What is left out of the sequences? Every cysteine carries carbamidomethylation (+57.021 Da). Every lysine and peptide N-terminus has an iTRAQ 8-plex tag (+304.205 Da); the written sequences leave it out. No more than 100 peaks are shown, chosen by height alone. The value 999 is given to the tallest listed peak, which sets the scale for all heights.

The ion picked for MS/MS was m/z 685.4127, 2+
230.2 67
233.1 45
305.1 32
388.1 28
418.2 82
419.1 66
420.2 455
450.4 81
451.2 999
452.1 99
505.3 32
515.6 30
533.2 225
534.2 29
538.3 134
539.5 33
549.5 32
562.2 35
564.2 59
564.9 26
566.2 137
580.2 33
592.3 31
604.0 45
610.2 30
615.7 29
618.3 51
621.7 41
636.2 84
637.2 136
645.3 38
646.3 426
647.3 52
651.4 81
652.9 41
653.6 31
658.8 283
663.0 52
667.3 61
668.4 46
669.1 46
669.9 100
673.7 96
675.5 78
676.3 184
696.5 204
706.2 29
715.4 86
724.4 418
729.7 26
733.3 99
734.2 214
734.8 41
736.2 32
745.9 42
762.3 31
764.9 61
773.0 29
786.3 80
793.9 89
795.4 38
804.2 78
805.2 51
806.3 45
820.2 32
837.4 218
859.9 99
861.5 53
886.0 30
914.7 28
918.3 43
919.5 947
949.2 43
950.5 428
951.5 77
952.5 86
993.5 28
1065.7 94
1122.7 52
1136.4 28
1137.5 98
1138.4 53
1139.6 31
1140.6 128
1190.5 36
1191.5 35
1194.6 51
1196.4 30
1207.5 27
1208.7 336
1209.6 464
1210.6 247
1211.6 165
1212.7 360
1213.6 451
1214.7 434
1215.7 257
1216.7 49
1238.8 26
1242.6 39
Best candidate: DLLSADK, probability 0.99
Elemental formula: C46[13C]14H104N14[15N]2O19; Explained intensity: 43%; Bond coverage: 6 of 6; Protein's organism: Saccharomyces cerevisiae; Order not shown by the fragments: none
Peak labels: 420.2 -> b1+, 451.2 -> y1+, 452.1 -> y1+ iso1, 505.3 -> a2+, 533.2 -> b2+, 534.2 -> b2+ iso1, 566.2 -> y2+, 618.3 -> a3+, 637.2 -> y3+, 646.3 -> b3+, 647.3 -> b3+ iso1, 676.3 -> prec-H2O++, 715.4 -> b4-H2O+, 724.4 -> y4+, 733.3 -> b4+, 786.3 -> b5-H2O+, 837.4 -> y5+, 919.5 -> b6+, 950.5 -> y6+, 951.5 -> y6+ iso1

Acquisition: Source species: Saccharomyces cerevisiae. The enzyme used for digestion was trypsin. Fragmentation = CID. MS2 resolution: low (0.5 m/z tolerance).